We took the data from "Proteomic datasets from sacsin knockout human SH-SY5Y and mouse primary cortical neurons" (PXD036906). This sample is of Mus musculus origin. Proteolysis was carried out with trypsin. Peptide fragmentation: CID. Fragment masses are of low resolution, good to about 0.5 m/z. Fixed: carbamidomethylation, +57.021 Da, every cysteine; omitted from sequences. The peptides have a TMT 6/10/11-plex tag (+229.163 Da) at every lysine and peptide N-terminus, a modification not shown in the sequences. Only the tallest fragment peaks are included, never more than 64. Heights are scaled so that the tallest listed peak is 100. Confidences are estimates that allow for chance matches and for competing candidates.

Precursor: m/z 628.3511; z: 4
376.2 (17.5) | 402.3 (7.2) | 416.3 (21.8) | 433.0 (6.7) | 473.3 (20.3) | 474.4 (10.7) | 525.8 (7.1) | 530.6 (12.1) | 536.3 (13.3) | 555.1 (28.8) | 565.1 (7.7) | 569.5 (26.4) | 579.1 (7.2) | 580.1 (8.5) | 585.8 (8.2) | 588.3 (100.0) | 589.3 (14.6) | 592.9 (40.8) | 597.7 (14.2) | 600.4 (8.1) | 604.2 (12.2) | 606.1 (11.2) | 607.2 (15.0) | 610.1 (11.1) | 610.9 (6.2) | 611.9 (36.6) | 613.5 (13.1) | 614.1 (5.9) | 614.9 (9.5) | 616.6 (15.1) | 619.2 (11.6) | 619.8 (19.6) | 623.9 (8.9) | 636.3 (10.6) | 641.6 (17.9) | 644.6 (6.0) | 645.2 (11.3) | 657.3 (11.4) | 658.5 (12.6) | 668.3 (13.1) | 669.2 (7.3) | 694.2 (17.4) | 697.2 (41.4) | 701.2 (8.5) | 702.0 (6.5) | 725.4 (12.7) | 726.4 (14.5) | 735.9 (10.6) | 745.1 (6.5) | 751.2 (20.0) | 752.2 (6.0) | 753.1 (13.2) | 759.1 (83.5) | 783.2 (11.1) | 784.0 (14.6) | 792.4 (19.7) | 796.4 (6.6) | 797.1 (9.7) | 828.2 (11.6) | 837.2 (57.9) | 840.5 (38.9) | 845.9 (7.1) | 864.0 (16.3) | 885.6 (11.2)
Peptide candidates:
#1 FFLGHNDDIISLALHPDK: very high
Calculated mass: 2509.3735 Da; Mass error: +0.7 ppm; Bonds covered: 9 of 17; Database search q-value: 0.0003; From protein: Echinoderm microtubule-associated protein-like 6 (Eml6, Q5SQM0); Species: Mus musculus
What each peak is:
y1	376.2
y3	588.3
y4	725.4
y9++	611.9
y13++	840.5
b4	694.2
b5++	416.3
b10++	701.2
b11++	745.1
b13++	837.2
b6++ or y2-H2O	473.3
y3 isotope	589.3